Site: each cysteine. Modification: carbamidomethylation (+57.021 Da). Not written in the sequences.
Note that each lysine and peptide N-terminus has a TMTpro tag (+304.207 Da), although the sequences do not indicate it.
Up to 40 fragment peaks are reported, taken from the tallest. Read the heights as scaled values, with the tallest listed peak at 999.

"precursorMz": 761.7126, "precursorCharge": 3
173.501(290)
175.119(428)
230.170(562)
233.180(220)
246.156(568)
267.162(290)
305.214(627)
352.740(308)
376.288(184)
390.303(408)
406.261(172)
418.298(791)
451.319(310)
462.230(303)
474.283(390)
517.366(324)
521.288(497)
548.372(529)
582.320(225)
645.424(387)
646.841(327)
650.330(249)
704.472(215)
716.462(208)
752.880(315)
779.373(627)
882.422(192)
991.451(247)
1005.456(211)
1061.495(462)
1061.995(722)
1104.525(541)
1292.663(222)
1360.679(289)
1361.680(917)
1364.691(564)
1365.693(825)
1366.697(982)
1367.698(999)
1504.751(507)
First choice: TDEEPDESEAGDRPK
Estimated probability: 0.99
Molecular formula: C82[13C]14H153N21[15N]4O38 | Theoretical neutral mass: 2282.1159 Da | Precursor mass error: +0.0 ppm | Intensity explained: 33% | Residues the ladder does not order: P5-D6, S8-E9, A10-D12
Matched peaks:
173.501(290) <unknown>
175.119(428) <unknown>
230.170(562) <unknown>
233.180(220) <unknown>
246.156(568) <unknown>
267.162(290) <unknown>
305.214(627) <intact tag>
352.740(308) <y_3++>
376.288(184) <unknown>
390.303(408) <unknown>
406.261(172) <b_1>
418.298(791) <unknown>
451.319(310) <y_1>
462.230(303) <unknown>
474.283(390) <y_6++>
517.366(324) <unknown>
521.288(497) <b_2>
548.372(529) <y_2>
582.320(225) <y_8++>
645.424(387) <unknown>
646.841(327) <y_9++>
650.330(249) <b_3>
704.472(215) <y_3>
716.462(208) <unknown>
752.880(315) <y_11++>
779.373(627) <b_4>
882.422(192) <unknown>
991.451(247) <b_6>
1005.456(211) <unknown>
1061.495(462) <unknown>
1061.995(722) <unknown>
1104.525(541) <unknown>
1292.663(222) <y_9>
1360.679(289) <unknown>
1361.680(917) <unknown>
1364.691(564) <unknown>
1365.693(825) <unknown>
1366.697(982) <unknown>
1367.698(999) <unknown>
1504.751(507) <y_11>

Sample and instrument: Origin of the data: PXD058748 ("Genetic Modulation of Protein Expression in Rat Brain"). The sample under study is from Rattus norvegicus. Sample conditions: material: whole brain. Cleaved with trypsin. Which instrument and fragmentation? Orbitrap Fusion and HCD.